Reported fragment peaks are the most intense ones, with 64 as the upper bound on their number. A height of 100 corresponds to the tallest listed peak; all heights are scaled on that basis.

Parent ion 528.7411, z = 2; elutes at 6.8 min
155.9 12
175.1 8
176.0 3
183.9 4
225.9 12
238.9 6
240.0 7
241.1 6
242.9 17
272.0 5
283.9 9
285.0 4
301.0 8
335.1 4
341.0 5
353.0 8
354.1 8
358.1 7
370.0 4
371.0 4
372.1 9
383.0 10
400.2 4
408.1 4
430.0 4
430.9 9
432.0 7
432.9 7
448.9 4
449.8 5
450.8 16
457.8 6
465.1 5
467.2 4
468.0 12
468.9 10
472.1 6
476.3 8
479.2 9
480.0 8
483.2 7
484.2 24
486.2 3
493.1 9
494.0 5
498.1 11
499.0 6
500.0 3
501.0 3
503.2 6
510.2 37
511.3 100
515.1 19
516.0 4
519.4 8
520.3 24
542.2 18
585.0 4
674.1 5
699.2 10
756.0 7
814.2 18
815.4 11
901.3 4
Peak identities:
- y1 +H, 155.9
- y2 +K, 283.9
- y3 +V, 383.0
- y4 +D, 498.1
- y6 +NS, 699.2
- y7 +D, 814.2
- b2 +NQ, 242.9
- b6, 674.1
- b8 +VK, 901.3
- b2-NH3, 225.9
- y7 iso1, 815.4
Candidate sequences:
1. NQDNSDVKH: 99%
Formula: C41H65N15O18
Error: +4.2 ppm
Bond coverage: 6 of 8
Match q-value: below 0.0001

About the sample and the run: Organism(s): Escherichia coli. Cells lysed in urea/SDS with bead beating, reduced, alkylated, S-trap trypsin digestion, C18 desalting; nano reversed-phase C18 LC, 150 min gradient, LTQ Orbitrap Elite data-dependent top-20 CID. Conditions of this sample: material: cells. Protein digestion was performed with trypsin. Instrument used: LTQ Orbitrap Elite. Fragmentation used: CID. Fragment masses are of low resolution, good to about 0.5 m/z.